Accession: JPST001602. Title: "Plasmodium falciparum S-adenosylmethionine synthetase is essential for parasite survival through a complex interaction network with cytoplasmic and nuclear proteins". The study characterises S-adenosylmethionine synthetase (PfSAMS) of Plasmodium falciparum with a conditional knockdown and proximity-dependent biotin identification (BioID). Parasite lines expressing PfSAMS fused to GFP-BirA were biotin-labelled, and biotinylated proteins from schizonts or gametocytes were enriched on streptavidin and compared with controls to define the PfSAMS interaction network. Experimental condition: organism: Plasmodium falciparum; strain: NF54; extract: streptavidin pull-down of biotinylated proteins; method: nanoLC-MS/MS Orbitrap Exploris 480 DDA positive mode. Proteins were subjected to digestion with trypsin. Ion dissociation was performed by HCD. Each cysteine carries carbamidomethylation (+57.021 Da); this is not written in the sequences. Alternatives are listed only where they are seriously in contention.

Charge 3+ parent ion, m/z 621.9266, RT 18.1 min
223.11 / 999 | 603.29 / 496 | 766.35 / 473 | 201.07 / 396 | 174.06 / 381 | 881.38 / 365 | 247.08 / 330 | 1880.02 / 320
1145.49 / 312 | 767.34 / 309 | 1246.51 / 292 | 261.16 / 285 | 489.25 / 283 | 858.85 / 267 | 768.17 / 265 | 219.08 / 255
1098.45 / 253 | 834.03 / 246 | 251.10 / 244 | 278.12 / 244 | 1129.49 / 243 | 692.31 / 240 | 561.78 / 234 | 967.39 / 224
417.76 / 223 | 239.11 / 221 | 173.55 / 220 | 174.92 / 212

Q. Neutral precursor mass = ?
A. With 1.00728 as the proton mass, (m/z − 1.00728) × 3 = 1862.758 Da.

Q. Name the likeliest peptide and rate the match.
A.
1. MDAYHTTYDYNNNNK, 99%

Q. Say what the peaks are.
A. a2 at 219.08; b2 at 247.08; y2 at 261.16; y4 at 489.25; y5 at 603.29; y11 2+ at 692.31; y6 at 766.35; y7 at 881.38; y9 at 1145.49

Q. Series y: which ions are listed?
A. y2, y4, y5, y6, y7, y9 and y11.